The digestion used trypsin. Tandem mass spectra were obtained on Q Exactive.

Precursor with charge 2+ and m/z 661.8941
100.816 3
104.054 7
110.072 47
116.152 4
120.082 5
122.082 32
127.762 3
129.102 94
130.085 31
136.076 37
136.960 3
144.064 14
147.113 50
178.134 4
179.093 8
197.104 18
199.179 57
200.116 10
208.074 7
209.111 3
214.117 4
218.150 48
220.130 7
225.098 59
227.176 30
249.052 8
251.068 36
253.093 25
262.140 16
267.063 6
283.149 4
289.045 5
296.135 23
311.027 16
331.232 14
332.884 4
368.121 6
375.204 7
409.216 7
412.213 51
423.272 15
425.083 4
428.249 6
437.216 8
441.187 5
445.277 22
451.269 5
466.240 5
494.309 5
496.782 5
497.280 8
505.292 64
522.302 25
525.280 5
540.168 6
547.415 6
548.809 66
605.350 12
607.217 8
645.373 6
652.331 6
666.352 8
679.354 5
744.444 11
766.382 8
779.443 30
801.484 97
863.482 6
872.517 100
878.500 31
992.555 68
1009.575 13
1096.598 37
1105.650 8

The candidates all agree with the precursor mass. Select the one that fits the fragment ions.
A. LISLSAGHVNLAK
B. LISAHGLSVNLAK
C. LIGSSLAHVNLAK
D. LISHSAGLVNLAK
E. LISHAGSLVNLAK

(E)
Matched ions (b and y): 15 for A, 17 for B, 13 for C, 18 for D and 20 for E.

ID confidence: 0.99
Annotation: {"immonium H": 110.072, "y1-H2O": 129.102, "y1-NH3": 130.085, "y1": 147.113, "internal-SH-CO": 197.104, "a2": 199.179, "internal-VN": 214.117, "y2": 218.150, "internal-SH": 225.098, "b2": 227.176, "internal-SHA": 296.135, "y3": 331.232, "internal-ISHA": 409.216, "a4": 423.272, "y4-NH3": 428.249, "y4": 445.277, "b4": 451.269, "a5": 494.309, "b10++": 496.782, "y10++": 505.292, "b5": 522.302, "y11++": 548.809, "y12++": 605.350, "b7": 666.352, "b8": 779.443, "y8": 801.484, "y9": 872.517, "b9": 878.500, "b10": 992.555, "y10": 1009.575, "y11": 1096.598, "b11": 1105.650}